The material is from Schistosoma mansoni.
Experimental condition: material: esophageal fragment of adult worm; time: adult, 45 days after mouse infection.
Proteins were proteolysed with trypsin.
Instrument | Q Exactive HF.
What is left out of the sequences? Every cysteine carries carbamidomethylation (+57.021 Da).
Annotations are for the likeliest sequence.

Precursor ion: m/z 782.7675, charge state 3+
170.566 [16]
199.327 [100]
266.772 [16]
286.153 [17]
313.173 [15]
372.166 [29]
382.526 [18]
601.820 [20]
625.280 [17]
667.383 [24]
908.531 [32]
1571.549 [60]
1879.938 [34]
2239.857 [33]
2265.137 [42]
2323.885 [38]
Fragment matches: 372.17 (b3+) | 667.38 (y6+) | 908.53 (y8+)
Best match: NWAVSILAQLENVIQPNPALR 60%; alternatively something unlisted 40%
Precursor neutral mass: 2345.281 Da